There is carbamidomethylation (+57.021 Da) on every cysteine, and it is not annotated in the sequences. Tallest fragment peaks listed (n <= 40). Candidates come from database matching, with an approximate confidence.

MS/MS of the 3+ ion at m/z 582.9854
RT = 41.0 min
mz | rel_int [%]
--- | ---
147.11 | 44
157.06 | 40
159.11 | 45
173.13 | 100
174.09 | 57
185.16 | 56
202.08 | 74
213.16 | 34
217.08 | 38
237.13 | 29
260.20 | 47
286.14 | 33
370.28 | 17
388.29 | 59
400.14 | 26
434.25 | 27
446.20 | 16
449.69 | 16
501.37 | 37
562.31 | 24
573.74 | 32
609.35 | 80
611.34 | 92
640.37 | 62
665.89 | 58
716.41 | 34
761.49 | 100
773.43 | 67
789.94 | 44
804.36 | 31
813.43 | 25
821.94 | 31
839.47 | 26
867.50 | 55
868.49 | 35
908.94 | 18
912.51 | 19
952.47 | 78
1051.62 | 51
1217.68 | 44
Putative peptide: NSNTLNNDIM(ox)LIKLK
ID confidence: near certain, 99%
Mods: oxidation on M10 | Precursor error: -0.1 ppm | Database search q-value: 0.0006 | Source protein: Serine protease 1 (PRSS1, P00760) | Protein positions: 100-114 | Organism: Bos taurus | Order not shown by the fragments: N1-S2, N6-I9, M10-L11
Assignments: 147.11 [y1], 174.09 [a2], 202.08 [b2], 260.20 [y2], 370.28 [y3-18], 388.29 [y3], 400.14 [b4-17], 501.37 [y4], 609.35 [y10^2+], 665.89 [y11^2+], 716.41 [y12^2+], 761.49 [y6], 773.43 [y13^2+], 1217.68 [y10]

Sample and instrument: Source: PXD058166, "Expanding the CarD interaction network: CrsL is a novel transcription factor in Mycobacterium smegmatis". The sample was obtained from Mycolicibacterium smegmatis. FLAG pull-downs were used to find interaction partners of the essential transcription factor CarD and of ApeB in Mycobacterium smegmatis. Eluates from CarD-FLAG, ApeB-FLAG and untagged wild-type strains were analysed at exponential and stationary growth phase, one run each. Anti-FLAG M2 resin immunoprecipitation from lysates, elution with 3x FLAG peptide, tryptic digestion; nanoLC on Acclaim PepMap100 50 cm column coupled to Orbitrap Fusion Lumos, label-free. Proteins were proteolysed with trypsin. Instrument: Orbitrap Fusion Lumos; fragmentation: HCD.